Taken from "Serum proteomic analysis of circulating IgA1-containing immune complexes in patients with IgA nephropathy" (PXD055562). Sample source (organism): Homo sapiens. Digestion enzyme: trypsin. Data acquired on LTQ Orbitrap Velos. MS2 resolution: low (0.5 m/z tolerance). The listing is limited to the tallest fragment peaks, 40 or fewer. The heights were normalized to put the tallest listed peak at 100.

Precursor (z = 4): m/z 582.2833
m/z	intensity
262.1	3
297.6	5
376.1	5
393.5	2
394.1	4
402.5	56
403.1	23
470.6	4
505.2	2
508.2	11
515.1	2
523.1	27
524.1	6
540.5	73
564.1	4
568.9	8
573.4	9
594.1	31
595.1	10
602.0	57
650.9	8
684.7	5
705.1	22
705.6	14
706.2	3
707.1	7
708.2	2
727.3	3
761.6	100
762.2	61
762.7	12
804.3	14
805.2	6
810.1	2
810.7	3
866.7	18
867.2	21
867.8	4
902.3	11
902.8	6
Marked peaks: 402.5: y7++; 523.1: y9++ +EL; 902.8: y19++; 867.2: b10; 762.2: b17++
Proposed sequence: [Gln->pyro-Glu]-QGKKPGGSSGGGRSGELQGDEAQR
Est. probability: 85%
Modified residues: cyclisation to pyroglutamate on the N-terminus | Monoisotopic mass: 2325.1058 Da | Precursor error: -0.7 ppm | Protein match: Solute carrier organic anion transporter family member 3A1 (SLCO3A1, Q9UIG8) | Residues: 2-25 | Measured neutral mass: 2325.104 Da